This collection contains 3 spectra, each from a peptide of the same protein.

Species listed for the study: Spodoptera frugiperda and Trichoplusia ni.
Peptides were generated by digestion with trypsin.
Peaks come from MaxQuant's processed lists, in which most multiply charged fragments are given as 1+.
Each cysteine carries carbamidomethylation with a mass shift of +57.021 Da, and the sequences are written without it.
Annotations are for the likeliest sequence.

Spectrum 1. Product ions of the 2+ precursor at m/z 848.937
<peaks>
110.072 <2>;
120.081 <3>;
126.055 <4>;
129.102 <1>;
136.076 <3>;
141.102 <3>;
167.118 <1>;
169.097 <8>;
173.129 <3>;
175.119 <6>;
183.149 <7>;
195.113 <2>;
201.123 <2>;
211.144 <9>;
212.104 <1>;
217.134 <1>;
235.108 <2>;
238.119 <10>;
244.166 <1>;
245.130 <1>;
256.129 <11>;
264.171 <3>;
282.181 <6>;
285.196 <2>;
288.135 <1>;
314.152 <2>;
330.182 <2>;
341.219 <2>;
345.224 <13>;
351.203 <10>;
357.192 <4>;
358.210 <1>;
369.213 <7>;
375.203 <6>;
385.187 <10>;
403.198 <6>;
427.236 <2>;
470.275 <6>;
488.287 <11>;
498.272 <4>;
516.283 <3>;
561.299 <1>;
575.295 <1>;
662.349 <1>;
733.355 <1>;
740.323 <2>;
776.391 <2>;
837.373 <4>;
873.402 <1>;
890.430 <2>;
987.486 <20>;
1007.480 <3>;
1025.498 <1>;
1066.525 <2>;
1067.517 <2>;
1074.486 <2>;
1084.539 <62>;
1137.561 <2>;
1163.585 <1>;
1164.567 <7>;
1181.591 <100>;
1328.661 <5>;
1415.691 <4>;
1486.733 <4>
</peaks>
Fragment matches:
m/z 120.081: imm(F)
m/z 141.102: internal PA-CO
m/z 167.118: internal PP-CO
m/z 169.097: internal PA
m/z 175.119: y1
m/z 183.149: a2
m/z 195.113: internal PP
m/z 211.144: b2
m/z 212.104: internal PN
m/z 217.134: internal FP-CO
m/z 235.108: internal SF
m/z 238.119: internal PAS-H2O
m/z 245.130: internal FP
m/z 256.129: internal PAS
m/z 264.171: b3-H2O
m/z 282.181: b3
m/z 341.219: a4
m/z 345.224: y3
m/z 351.203: b4-H2O
m/z 369.213: b4
m/z 403.198: internal PASF
m/z 488.287: a5
m/z 498.272: b5-H2O
m/z 516.283: b5
m/z 561.299: y5
m/z 662.349: y6
m/z 776.391: y7
m/z 873.402: y8-NH3
m/z 890.430: y8
m/z 987.486: y9
m/z 1066.525: y10-H2O
m/z 1067.517: y10-NH3
m/z 1084.539: y10
m/z 1163.585: y11-H2O
m/z 1164.567: y11-NH3
m/z 1181.591: y11
m/z 1328.661: y12
m/z 1415.691: y13
m/z 1486.733: y14
Potential peptides:
1. LPASFPPPNNTTDAVR	firm

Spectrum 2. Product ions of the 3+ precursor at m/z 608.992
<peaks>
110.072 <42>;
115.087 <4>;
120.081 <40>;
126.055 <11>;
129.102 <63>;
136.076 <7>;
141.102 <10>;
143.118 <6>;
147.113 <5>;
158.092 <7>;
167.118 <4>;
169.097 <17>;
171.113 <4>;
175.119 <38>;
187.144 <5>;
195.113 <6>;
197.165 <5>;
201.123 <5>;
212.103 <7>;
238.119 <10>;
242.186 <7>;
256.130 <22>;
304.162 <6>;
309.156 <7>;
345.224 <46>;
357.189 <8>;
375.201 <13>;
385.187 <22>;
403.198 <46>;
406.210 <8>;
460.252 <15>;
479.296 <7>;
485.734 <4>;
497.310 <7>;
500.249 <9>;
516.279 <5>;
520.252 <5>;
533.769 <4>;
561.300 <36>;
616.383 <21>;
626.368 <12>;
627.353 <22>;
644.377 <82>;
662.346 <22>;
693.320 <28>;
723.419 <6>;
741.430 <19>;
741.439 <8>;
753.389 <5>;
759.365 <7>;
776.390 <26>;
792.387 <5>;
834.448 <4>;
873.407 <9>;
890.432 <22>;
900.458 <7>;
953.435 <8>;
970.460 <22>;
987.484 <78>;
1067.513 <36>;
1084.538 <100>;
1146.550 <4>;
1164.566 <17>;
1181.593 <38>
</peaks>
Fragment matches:
m/z 120.081: imm(F)
m/z 141.102: internal PA-CO
m/z 143.118: internal AV-CO
m/z 158.092: y1-NH3
m/z 167.118: internal PP-CO
m/z 169.097: internal PA
m/z 171.113: internal AV
m/z 175.119: y1
m/z 195.113: internal PP
m/z 212.103: internal PN
m/z 238.119: internal PAS-H2O
m/z 242.186: b2
m/z 256.130: internal PAS
m/z 309.156: internal PPN
m/z 345.224: y3
m/z 403.198: internal PASF
m/z 406.210: internal PPPN
m/z 460.252: y4
m/z 479.296: b5-H2O
m/z 485.734: y9-NH3^2
m/z 497.310: b5
m/z 500.249: internal PASFP
m/z 520.252: internal PPPNN
m/z 533.769: y10-H2O^2
m/z 561.300: y5
m/z 616.383: a6
m/z 626.368: b6-H2O
m/z 627.353: b6-NH3
m/z 644.377: b6
m/z 662.346: y6
m/z 723.419: b7-H2O
m/z 741.430: b7
m/z 759.365: y7-NH3
m/z 776.390: y7
m/z 792.387: y15^2
m/z 873.407: y8-NH3
m/z 890.432: y8
m/z 970.460: y9-NH3
m/z 987.484: y9
m/z 1067.513: y10-NH3
m/z 1084.538: y10
m/z 1164.566: y11-NH3
m/z 1181.593: y11
Potential peptides:
1. KLPASFPPPNNTTDAVR	firm

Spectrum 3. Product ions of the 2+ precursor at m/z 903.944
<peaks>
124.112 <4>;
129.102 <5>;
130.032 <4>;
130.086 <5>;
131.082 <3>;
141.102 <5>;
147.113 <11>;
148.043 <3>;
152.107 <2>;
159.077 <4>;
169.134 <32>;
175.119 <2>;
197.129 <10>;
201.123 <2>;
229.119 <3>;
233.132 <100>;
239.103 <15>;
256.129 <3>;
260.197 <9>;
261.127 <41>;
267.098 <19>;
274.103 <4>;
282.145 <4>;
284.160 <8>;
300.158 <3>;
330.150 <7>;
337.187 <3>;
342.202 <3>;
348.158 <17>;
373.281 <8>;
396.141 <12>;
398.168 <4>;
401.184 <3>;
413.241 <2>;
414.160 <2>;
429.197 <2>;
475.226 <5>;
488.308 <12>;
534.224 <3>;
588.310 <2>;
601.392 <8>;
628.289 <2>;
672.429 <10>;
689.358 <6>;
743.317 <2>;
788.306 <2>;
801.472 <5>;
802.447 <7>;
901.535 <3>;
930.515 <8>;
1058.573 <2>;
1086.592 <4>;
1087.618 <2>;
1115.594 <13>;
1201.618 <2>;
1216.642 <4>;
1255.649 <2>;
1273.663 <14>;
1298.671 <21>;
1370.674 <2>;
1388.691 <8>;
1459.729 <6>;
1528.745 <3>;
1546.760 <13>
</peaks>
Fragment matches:
m/z 129.102: y1-H2O
m/z 130.086: y1-NH3
m/z 131.082: internal SA-CO
m/z 147.113: y1
m/z 159.077: internal SA
m/z 197.129: b2-CH4SO
m/z 201.123: internal IS
m/z 229.119: internal LD
m/z 233.132: a2
m/z 260.197: y2
m/z 261.127: b2
m/z 274.103: internal SAD
m/z 284.160: b3-CH4SO
m/z 300.158: internal ALD
m/z 330.150: b3-H2O
m/z 342.202: internal LDL
m/z 348.158: b3
m/z 373.281: y3
m/z 401.184: b4-H2O
m/z 413.241: internal ALDL
m/z 429.197: internal EALD
m/z 488.308: y4
m/z 534.224: b5
m/z 601.392: y5
m/z 628.289: b7-CH4SO
m/z 672.429: y6
m/z 801.472: y7
m/z 930.515: y8
m/z 1058.573: y9
m/z 1115.594: y10
m/z 1216.642: y11
m/z 1255.649: y12-H2O
m/z 1273.663: y12
m/z 1370.674: y13-H2O
m/z 1388.691: y13
m/z 1459.729: y14
m/z 1528.745: y15-H2O
m/z 1546.760: y15
Potential peptides:
1. M[Oxidation]ISADGTGQEEALDLLK	firm

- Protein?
  Transcription elongation factor (LOC118273714, A0A2H1WPL0, Spodoptera frugiperda).

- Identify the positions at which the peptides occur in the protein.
  MISADGTGQEEALDLLK (17-33), KLPASFPPPNNTTDAVR (115-131), LPASFPPPNNTTDAVR (116-131).

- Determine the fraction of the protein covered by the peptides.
  The coverage comes to 34 of 291 residues, or 12%.